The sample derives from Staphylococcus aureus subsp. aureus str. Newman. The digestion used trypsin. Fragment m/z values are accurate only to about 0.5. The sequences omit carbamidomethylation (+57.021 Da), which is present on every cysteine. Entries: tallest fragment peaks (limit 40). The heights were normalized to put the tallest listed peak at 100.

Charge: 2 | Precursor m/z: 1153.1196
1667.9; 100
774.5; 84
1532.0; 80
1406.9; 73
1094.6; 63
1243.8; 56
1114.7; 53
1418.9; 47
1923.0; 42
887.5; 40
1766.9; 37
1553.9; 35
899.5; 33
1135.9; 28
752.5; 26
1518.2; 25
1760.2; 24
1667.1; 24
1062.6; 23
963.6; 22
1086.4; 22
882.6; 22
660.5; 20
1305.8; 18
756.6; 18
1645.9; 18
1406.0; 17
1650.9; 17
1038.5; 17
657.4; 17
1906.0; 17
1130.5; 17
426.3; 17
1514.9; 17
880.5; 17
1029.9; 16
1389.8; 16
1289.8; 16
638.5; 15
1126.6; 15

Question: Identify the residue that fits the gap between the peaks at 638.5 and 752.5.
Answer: Here the gap is 114.0, a match for asparagine (N) with its residue mass of 114.0.

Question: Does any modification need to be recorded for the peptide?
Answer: Yes, list a heavy SILAC label on K17.

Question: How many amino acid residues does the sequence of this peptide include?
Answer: Its length is 19 residues.

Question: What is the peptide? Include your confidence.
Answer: VLINVVNFYENLLNNYK(+8.01)EV (99%)

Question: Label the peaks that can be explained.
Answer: 660.5 [y(5)]; 774.5 [y(6)]; 887.5 [y(7)]; 1114.7 [y(9)]; 1243.8 [y(10)]; 1406.9 [y(11)]; 1553.9 [y(12)]; 1667.9 [y(13)]; 1766.9 [y(14)]; 638.5 [b(6)]; 752.5 [b(7)]; 899.5 [b(8)]; 1062.6 [b(9)]; 1305.8 [b(11)]; 1418.9 [b(12)]; 1532.0 [b(13)]; 1645.9 [b(14)]; 1760.2 [b(15)]; 1923.0 [b(16)]; 1389.8 [y(11)-NH3]; 1650.9 [y(13)-NH3]; 882.6 [b(8)-NH3]; 1514.9 [b(13)-NH3]; 1906.0 [b(16)-NH3]; 1094.6 [b(18)^2 or y(18)-H2O^2]

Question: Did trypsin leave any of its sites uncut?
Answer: Zero.

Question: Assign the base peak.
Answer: At m/z 1667.9: y(13), corresponding to the last 13 residues (NFYENLLNNYKEV), charge 1+.